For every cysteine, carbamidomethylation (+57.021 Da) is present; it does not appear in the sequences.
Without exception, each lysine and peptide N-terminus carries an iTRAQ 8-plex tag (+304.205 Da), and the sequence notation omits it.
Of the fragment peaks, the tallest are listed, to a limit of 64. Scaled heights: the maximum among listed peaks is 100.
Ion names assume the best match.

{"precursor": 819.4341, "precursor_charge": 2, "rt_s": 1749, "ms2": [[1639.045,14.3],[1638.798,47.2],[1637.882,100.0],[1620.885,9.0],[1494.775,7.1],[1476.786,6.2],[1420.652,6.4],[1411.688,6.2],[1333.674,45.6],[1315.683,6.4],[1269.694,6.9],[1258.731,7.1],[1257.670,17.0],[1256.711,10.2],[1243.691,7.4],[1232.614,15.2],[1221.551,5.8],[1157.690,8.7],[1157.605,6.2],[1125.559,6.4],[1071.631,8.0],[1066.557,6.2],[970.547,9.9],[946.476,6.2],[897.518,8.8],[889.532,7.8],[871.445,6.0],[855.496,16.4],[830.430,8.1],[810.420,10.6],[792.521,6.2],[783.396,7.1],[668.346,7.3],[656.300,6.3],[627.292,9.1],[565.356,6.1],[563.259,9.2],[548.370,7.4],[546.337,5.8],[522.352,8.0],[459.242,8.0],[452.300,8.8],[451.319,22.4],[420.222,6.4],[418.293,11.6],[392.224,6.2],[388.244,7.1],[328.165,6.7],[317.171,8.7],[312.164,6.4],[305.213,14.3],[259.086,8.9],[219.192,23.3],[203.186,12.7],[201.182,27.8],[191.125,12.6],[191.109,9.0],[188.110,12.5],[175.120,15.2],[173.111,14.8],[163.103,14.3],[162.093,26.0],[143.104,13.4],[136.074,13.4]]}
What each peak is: y1 at 175.120, y9 at 855.496, y10 at 970.547, y12 at 1232.614, b3 at 668.346, b4 at 783.396, parent at 1637.882, tag ion at 305.213
Interpretation: TFDDLASIAGPAR [high]
Modified residues: only the fixed ones
Formula: C65[13C]7H116N19[15N]O23
Mass error: -11.6 ppm
Share of listed intensity explained: 23%
Backbone bonds with an ion: 4 of 12
Taxon: Arachis hypogaea
Precursor neutral mass: 1636.854 Da

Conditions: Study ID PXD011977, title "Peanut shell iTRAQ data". The sample was obtained from Arachis hypogaea. Sample conditions: run type: fraction series; material: shell; extract: high-pH reversed-phase peptide fraction; itraq channels: mixed treatment conditions. The digest was prepared with trypsin. Instrument = TripleTOF 5600.